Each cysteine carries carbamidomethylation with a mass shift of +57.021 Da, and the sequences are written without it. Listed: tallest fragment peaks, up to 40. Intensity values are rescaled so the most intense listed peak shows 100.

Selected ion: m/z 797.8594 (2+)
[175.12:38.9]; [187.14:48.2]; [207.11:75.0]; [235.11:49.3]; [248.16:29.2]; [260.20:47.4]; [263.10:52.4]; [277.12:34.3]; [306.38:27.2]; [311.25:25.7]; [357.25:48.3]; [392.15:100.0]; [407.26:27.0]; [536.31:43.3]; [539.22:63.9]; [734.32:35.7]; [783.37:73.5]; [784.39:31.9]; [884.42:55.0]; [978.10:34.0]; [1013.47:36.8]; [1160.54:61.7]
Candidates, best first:
1. AYEAFETPNANPDR (confidence 90%)
PTMs: none; Calculated mass: 1593.7059 Da; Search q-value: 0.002; Taxon: Aquifex aeolicus; Precursor neutral mass: 1593.704 Da; Specificity: one end was not made by the enzyme; Order not shown by the fragments: A1-Y2, E3-A4, P8-D13
Assignments: a2 207.11, y7 783.37, y10 1160.54, y8 884.42, b2 235.11, y1 175.12, y9 1013.47

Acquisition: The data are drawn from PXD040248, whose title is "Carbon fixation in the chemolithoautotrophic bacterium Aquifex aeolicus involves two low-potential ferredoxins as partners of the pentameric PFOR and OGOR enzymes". Source organism: Aquifex aeolicus. Conditions of this sample: strain: VF5; material: cells; medium: SME mineral medium with thiosulfate under H2/CO2; time: late exponential phase; extract: total protein extract (5% SDS), S-Trap digestion. The digestion used trypsin. The instrument was Q Exactive, and the fragmentation method was HCD.